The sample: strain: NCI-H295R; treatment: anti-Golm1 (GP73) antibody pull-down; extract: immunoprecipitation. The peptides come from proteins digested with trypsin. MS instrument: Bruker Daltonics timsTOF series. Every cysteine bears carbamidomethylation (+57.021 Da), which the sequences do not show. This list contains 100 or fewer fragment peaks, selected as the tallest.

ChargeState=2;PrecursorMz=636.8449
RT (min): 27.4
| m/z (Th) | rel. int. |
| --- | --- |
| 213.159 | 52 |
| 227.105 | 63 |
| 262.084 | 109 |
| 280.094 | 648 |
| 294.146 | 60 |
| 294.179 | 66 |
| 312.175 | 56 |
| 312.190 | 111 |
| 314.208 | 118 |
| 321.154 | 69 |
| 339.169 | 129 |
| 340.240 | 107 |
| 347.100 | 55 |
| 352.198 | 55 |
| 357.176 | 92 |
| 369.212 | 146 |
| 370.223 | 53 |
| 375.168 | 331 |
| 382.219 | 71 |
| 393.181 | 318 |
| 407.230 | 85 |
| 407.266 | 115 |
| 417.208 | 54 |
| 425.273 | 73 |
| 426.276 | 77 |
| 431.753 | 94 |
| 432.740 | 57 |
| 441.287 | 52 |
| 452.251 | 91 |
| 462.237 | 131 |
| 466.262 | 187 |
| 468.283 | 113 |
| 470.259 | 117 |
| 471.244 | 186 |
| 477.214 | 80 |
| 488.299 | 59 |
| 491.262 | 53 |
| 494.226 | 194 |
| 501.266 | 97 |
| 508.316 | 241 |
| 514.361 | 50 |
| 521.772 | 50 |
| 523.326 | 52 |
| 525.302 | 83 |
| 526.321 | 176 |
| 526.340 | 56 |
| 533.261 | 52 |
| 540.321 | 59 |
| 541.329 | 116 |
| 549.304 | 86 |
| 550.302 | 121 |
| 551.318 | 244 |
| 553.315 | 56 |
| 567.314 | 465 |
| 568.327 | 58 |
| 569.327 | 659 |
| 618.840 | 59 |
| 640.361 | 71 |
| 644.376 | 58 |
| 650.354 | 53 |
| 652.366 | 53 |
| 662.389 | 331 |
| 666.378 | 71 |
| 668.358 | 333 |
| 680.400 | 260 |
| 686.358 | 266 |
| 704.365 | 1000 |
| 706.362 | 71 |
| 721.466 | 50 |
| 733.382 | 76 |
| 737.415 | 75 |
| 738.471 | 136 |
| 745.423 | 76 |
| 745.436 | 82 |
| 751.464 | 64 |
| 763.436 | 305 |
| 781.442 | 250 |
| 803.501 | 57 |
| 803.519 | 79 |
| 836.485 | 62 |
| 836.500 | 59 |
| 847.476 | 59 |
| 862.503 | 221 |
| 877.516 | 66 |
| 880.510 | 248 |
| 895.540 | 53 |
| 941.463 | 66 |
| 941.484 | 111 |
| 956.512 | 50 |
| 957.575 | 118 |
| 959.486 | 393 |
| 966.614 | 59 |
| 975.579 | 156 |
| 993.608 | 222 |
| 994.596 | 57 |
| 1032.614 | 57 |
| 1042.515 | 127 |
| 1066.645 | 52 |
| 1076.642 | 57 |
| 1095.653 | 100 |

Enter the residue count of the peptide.
It contains 12 residues.

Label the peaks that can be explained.
280.09 is y2, 393.18 is y3, 494.23 is y4, 959.49 is y9, 213.16 is b2, 314.21 is b3, 666.38 is b7, 880.51 is b9, 993.61 is b10, 262.08 is y2-H2O, 375.17 is y3-H2O, 941.48 is y9-H2O, 1042.52 is y10-H2O, 862.50 is b9-H2O, 975.58 is b10-H2O, 1076.64 is b11-H2O, 369.21 is int. TPGL, 466.26 is int. PTPGL, 567.31 is int. PTPGLT

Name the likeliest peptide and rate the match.
LVTPTPGLTLTC (prob. 0.95)

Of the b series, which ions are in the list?
b2, b3, b7, b9 and b10.

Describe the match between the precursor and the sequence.
Expected m/z 636.8470; deviation -3.4 ppm.